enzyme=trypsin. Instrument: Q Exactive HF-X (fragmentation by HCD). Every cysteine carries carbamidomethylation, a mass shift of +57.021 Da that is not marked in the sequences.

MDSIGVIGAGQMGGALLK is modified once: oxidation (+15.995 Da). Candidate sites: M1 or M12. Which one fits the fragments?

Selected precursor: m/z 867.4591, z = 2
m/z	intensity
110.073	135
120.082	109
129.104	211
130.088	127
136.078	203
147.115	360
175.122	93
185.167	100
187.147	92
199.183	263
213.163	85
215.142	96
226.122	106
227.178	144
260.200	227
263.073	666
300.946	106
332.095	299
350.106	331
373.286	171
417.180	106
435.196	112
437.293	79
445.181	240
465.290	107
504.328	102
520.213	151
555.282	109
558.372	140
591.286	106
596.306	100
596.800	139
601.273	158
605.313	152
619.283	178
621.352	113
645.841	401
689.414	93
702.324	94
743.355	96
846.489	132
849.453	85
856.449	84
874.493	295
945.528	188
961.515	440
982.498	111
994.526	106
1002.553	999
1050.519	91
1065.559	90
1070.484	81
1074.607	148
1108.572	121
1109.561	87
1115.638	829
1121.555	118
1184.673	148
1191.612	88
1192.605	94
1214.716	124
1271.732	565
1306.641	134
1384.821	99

Ion(s) b2 at 263.073, y11 at 1002.553 and y12 at 1115.638: match for M1, no match for M12. Modified at M1: M(ox)DSIGVIGAGQMGGALLK.

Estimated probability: 99%
Peaks accounted for:
m/z 1002.553: y11
m/z 1115.638: y12
m/z 263.073: b2
m/z 1271.732: y14
m/z 147.115: y1
m/z 350.106: b3
m/z 332.095: b3-18
m/z 874.493: y9
m/z 199.183: internal LL-28
m/z 445.181: b4-18
m/z 260.200: y2
m/z 129.104: y1-18
m/z 945.528: y10
m/z 619.283: b6
m/z 373.286: y3
m/z 601.273: b6-18
m/z 520.213: b5
m/z 227.178: internal LL
m/z 558.372: y6
m/z 130.088: y1-17
m/z 1214.716: y13
m/z 555.282: b6-64
m/z 591.286: a6
m/z 185.167: internal VI-28
m/z 1384.821: y15
m/z 689.414: y7
m/z 213.163: internal VI